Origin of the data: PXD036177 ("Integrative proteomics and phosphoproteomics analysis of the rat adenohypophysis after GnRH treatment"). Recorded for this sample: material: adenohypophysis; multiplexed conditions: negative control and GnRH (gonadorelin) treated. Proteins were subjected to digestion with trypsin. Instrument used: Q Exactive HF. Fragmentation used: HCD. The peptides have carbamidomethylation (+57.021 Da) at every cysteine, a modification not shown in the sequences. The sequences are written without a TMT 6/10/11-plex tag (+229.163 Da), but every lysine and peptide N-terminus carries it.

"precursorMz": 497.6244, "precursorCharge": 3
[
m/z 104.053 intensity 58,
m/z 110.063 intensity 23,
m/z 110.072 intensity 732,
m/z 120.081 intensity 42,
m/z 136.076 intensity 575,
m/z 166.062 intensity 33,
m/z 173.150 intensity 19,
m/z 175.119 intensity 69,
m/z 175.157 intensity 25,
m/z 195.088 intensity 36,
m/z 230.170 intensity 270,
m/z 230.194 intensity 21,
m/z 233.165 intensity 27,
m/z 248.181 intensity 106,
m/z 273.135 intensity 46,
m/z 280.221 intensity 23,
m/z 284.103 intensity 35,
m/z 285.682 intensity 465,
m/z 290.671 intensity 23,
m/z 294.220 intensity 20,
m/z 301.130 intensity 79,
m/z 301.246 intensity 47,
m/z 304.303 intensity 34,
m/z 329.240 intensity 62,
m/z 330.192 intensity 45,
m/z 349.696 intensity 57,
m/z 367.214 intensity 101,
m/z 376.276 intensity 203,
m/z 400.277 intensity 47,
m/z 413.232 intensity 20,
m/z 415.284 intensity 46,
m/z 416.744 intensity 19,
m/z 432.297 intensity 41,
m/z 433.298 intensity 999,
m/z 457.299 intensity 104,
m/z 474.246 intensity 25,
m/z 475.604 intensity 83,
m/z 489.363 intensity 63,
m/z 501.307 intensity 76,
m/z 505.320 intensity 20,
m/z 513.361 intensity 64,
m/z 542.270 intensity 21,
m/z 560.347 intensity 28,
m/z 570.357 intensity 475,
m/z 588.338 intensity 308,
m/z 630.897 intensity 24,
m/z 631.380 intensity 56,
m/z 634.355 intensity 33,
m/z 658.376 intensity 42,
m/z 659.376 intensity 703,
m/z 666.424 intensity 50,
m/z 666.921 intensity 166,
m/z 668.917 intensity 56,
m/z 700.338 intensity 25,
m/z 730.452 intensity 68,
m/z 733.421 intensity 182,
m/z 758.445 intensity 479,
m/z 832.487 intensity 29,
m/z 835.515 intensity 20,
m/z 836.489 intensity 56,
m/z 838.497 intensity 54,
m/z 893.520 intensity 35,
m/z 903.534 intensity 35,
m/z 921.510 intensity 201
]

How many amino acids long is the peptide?
Its length is 10 residues.

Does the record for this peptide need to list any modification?
None to report.

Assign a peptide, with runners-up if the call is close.
VAGMAVYHGK [very high]

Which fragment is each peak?
y2 at 433.30 | Imm-H at 110.07 | b5 at 659.38 | Imm-Y at 136.08 | b6 at 758.45 | y3 at 570.36 | y3++ at 285.68 | b4 at 588.34 | tag ion at 230.17 | y1 at 376.28 | b7 at 921.51 | y4 at 733.42 | b3 at 457.30 | y4++ at 367.21 | int YH at 301.13 | a6 at 730.45 | b1 at 329.24 | Imm-M at 104.05 | a5 at 631.38 | a1 at 301.25 | b2 at 400.28 | y2-H2O at 415.28 | int YH-CO at 273.14 | int HG at 195.09 | y6 at 903.53 | a7 at 893.52 | y5 at 832.49 | a4 at 560.35 | y5++ at 416.74